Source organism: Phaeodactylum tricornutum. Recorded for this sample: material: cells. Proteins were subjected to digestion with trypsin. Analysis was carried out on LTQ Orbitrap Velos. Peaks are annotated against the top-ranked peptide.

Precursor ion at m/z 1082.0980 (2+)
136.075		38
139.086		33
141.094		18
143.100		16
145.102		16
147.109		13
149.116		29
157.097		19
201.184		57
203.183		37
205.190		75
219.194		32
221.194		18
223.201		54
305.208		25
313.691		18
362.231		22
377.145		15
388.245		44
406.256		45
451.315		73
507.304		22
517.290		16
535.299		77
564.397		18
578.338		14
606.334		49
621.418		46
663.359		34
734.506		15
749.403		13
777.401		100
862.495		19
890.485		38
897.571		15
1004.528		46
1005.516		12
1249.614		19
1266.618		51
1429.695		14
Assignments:
mz,ion
777.401,b5
535.299,b2
451.315,y1
1266.618,b9
606.334,b3
621.418,y3
1004.528,b7
406.256,b1
890.485,b6
136.075,imm(Y)
663.359,b4
507.304,a2
1249.614,b9-17
564.397,y2
517.290,b2-18
377.145,int NFD
897.571,y5
734.506,y4
1429.695,b10
578.338,a3
749.403,a5
Best hit: (+304.21)-TEAGNLNFDYLGLK(+304.21) (confidence 0.99)
Formula: C84[13C]14H155N23[15N]2O29
Theoretical neutral mass: 2162.1833 Da
Backbone bonds with an ion: 12 of 13
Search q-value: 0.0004
Taxon: Phaeodactylum tricornutum
Precursor neutral mass: 2162.181 Da